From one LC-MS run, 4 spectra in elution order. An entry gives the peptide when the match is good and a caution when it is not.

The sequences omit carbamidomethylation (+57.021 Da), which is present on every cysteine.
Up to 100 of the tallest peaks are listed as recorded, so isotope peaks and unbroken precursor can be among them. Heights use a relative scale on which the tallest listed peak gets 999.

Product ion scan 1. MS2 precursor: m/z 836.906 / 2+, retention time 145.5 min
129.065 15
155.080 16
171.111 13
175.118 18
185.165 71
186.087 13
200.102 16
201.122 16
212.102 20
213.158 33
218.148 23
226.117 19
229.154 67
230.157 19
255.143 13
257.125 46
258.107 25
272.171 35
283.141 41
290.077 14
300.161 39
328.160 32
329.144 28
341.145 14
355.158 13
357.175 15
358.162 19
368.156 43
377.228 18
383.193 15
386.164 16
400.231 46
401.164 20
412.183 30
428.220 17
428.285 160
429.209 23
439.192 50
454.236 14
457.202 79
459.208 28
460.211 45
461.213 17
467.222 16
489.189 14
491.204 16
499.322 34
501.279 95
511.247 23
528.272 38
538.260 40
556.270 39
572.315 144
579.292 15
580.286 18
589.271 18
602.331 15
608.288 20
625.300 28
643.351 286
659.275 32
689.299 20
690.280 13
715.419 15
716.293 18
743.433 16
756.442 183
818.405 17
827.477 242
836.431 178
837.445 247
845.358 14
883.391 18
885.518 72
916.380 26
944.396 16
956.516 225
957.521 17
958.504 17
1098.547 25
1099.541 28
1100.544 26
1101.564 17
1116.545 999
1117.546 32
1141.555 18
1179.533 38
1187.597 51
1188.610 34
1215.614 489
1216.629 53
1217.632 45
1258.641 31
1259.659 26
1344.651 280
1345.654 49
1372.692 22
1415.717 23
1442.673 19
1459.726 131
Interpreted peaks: 1116.545 is y11, 1215.614 is y12, 643.351 is y7, 1344.651 is y13, 827.477 is y9, 956.516 is y10, 756.442 is y8, 572.315 is y6, 501.279 is y5, 457.202 is b6, 439.192 is b6-H2O, 1345.654 is y13 iso1, 257.125 is b4, 400.231 is y4, 538.260 is b7-H2O, 556.270 is b7, 272.171 is y2, 328.160 is b5, 1117.546 is y11 iso1, 1099.541 is y11-H2O iso1, 329.144 is int(AGAE), 916.380 is b10, 1100.544 is y11-H2O iso2, 1098.547 is y11-H2O, 258.107 is int(GAE), 429.209 is a6, 1415.717 is y14, 226.117 is int(GAP), 716.293 is b8, 175.118 is y1, 957.521 is y10 iso1, 200.102 is b3, 357.175 is int(GAEV), 129.065 is b2, 845.358 is b9, 255.143 is y2-NH3, 186.087 is int(GAG)
Putative peptide: AGAGAEVCEAIAATGAPR selected as M+1 90%
PTMs: only the fixed ones
Monoisotopic mass: 1670.8046 Da

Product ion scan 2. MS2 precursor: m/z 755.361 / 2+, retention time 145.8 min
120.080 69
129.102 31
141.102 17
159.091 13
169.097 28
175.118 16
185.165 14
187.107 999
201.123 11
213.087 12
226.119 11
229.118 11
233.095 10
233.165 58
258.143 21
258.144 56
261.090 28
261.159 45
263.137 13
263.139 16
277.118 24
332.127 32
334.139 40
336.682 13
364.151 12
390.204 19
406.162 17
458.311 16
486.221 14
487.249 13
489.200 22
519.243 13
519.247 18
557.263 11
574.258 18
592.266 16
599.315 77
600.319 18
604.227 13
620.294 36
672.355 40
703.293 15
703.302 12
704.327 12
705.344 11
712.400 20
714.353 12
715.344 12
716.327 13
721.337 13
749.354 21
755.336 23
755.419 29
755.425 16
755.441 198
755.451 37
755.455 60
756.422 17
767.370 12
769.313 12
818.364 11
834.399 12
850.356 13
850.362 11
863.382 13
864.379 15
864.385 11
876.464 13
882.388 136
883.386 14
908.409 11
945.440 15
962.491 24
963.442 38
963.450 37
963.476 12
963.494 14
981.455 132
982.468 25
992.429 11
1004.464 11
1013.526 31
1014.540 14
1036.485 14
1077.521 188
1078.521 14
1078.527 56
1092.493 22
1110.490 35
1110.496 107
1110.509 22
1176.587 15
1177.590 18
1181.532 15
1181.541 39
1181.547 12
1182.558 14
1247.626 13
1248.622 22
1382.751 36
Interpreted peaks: 187.107 is y2, 882.388 is b7, 981.455 is b8, 1110.496 is b9, 120.080 is Imm-F, 233.165 is a2, 258.144 is y3, 261.159 is b2, 963.442 is b8-H2O, 620.294 is b5, 169.097 is y2-H2O, 277.118 is int(FE), 1092.493 is b9-H2O, 749.354 is b6-H2O, 390.204 is b3, 519.247 is b4, 406.162 is int(FEE), 864.379 is b7-H2O, 1181.532 is b10, 883.386 is b7 iso1, 767.370 is b6, 364.151 is int(TFD), 229.118 is int(VE), 201.123 is int(VE-CO)
Putative peptide: LFEETFDVEAAAPA 99%
PTMs: none
Monoisotopic mass: 1508.7035 Da
Cleavage: one end was not made by the enzyme

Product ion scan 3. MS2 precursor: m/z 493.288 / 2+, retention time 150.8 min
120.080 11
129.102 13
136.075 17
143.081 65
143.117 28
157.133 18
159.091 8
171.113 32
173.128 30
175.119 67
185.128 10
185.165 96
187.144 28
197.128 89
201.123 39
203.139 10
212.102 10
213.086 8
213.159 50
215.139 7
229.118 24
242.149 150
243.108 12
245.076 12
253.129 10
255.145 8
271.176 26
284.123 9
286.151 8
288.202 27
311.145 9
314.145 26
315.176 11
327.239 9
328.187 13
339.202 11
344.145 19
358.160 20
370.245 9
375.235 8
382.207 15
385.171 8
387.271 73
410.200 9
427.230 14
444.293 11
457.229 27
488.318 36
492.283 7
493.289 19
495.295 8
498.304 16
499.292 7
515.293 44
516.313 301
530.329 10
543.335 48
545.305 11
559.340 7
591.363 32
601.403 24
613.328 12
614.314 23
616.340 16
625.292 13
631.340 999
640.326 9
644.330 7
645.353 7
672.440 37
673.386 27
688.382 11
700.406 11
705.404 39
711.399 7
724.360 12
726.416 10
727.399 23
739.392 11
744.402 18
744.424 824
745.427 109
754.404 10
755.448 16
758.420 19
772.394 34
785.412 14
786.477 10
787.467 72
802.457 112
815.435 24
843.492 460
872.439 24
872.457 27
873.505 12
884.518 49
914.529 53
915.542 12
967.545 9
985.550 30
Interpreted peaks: 631.340 is y5, 744.424 is y6, 843.492 is y7, 516.313 is y4, 242.149 is b3, 745.427 is y6 iso1, 185.165 is int(VL-CO), 387.271 is y3, 175.119 is y1, 143.081 is b2, 914.529 is y8, 213.159 is int(VL), 201.123 is int(LD-CO), 171.113 is int(AV), 143.117 is int(AV-CO), 288.202 is y2, 457.229 is int(VLDE), 271.176 is y2-NH3, 229.118 is int(LD), 727.399 is y6-NH3, 614.314 is y5-NH3, 358.160 is int(LDE), 493.289 is prec^2, 344.145 is int(DEV), 498.304 is y4-H2O, 328.187 is int(VLD), 613.328 is y5-H2O, 245.076 is int(DE), 726.416 is y6-H2O, 370.245 is y3-NH3
Putative peptide: AAVLDEVLR 99%
PTMs: none
Monoisotopic mass: 984.5604 Da
Cleavage: one end was not made by the enzyme

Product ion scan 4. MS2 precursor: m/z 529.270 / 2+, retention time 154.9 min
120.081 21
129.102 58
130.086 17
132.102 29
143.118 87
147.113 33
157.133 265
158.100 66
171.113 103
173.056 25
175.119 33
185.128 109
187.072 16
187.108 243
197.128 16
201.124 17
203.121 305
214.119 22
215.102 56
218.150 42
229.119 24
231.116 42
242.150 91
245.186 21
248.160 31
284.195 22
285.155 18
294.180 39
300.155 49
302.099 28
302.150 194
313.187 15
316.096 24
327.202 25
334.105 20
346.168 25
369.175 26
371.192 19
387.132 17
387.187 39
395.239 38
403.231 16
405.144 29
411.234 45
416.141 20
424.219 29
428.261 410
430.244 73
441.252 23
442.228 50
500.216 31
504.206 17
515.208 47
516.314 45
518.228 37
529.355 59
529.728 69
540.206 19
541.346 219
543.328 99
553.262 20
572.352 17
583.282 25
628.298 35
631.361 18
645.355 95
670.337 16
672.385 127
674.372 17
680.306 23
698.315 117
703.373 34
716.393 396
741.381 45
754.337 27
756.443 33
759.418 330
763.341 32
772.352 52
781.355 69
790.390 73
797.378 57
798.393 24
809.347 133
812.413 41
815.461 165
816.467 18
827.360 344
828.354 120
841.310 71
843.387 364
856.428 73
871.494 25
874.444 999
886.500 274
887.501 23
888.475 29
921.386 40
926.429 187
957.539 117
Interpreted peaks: 302.150 is y2, 543.328 is y4, 430.244 is y3, 515.208 is b5, 628.298 is b6, 756.443 is y6, 302.099 is b3, 173.056 is b2, 416.141 is b4, 313.187 is y5-NH3^2
Putative peptide: DGENVIKPW 65%; other 35%

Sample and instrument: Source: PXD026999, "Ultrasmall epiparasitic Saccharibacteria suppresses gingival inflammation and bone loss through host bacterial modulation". The material is from Schaalia odontolytica. The sample: material: cell wall; medium: brain heart infusion (BHI) broth; time: 24 h growth; extract: mutanolysin-released cell wall proteins. Proteins were proteolysed with trypsin. Instrument = Orbitrap Fusion.